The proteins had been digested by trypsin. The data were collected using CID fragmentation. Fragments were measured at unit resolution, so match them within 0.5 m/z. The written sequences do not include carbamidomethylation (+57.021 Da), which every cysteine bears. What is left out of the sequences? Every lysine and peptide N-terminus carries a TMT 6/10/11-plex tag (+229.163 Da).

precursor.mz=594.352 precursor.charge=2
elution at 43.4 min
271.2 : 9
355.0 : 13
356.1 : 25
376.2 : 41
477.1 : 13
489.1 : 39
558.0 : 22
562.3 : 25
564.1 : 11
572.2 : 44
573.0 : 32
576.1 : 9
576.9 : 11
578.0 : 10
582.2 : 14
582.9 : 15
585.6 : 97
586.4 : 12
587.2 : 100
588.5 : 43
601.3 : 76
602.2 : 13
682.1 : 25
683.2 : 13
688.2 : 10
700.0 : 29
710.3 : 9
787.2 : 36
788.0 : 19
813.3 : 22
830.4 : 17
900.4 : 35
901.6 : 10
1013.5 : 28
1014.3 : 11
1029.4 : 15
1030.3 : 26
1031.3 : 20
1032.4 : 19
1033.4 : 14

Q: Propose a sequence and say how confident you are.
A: QNDTVILR, probability 0.99

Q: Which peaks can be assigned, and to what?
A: 585.6 (prec-H2O++), 587.2 (b3+), 601.3 (y5+), 602.2 (y5+ isotope), 688.2 (b4+), 813.3 (y7-NH3+), 830.4 (y7+), 900.4 (b6+), 1013.5 (b7+), 1014.3 (b7+ isotope)

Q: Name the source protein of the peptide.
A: E3 ubiquitin-protein ligase TRIM37 (TRIM37, O94972, Homo sapiens), residues 393 to 400; the same sequence is also encoded elsewhere (other genes: 1).

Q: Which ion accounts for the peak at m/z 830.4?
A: The peak at m/z 830.4 belongs to y7+, i.e. the last 7 residues (NDTVILR), charge 1+.